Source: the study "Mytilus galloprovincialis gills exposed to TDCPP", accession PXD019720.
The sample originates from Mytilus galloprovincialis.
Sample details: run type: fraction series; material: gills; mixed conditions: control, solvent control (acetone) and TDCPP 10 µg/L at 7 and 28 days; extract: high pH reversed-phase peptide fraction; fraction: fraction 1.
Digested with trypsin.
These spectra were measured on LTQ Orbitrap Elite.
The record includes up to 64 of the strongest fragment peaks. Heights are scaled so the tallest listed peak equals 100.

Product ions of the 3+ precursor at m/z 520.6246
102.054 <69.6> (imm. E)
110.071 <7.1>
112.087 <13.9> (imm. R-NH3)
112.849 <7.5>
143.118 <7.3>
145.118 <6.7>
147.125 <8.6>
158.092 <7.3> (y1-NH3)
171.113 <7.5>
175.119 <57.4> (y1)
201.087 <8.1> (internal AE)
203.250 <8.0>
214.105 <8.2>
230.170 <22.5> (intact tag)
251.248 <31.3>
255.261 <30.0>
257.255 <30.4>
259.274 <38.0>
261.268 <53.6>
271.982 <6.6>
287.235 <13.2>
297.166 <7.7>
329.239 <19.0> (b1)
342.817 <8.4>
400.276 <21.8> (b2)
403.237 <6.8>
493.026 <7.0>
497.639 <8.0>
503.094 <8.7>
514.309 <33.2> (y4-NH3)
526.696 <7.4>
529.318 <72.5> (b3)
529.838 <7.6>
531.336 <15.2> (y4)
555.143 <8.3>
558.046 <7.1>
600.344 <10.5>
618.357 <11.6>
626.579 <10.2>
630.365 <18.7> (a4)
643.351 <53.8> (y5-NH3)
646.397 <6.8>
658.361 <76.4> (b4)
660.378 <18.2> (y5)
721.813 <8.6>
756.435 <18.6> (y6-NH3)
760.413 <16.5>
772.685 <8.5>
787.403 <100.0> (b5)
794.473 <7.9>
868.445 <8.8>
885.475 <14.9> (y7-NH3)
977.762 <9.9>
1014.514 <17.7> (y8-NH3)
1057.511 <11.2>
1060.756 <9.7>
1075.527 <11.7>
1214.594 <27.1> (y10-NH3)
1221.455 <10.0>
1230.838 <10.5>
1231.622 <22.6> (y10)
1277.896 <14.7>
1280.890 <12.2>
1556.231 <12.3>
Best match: [TMT6plex]-VAEEEIESLRR (99%)
Modified residues: a TMT 6/10/11-plex tag on the N-terminus
Explained intensity: 57%
Bonds covered: 8 of 10
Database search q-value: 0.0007
Taxon: Mytilus galloprovincialis
Order not shown by the fragments: S8-R10